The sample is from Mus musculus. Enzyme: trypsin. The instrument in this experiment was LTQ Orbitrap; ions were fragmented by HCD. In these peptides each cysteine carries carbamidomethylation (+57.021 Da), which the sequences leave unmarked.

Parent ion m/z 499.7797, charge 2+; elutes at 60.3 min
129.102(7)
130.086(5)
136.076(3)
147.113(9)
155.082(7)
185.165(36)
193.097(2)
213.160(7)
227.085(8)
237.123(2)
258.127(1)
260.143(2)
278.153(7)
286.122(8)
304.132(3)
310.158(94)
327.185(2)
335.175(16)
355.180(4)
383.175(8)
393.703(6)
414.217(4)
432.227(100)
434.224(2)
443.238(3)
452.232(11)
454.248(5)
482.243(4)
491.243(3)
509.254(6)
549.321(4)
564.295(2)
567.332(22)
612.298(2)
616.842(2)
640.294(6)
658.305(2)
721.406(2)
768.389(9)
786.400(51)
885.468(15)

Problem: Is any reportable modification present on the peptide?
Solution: Yes. What should be reported: biotinylation on K3.

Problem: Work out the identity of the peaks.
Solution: 129.10: y1-H2O, 130.09: y1-NH3, 147.11: y1, 155.08: internal PG, 185.17: a2, 213.16: b2, 260.14: y2-H2O, 278.15: y2, 286.12: internal PGM, 335.18: y3, 393.70: y5²⁺, 414.22: y4-H2O, 432.23: y4, 443.24: y6²⁺, 452.23: internal K(bio)P, 454.25: internal VK(bio), 509.25: internal K(bio)PG, 549.32: b3-H2O, 567.33: b3, 640.29: internal K(bio)PGM, 721.41: b5, 786.40: y5, 885.47: y6

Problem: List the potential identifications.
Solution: IVK(bio)PGMK (90%)

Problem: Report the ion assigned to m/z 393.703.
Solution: The m/z 393.703 peak is y5²⁺, meaning the last 5 residues (KPGMK), charge 2+.

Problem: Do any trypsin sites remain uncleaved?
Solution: The peptide contains none.

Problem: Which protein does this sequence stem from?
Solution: Nucleoprotein TPR (Tpr, F6ZDS4), residues 462 to 468.

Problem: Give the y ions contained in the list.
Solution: y1, y2, y3, y4, y5 and y6.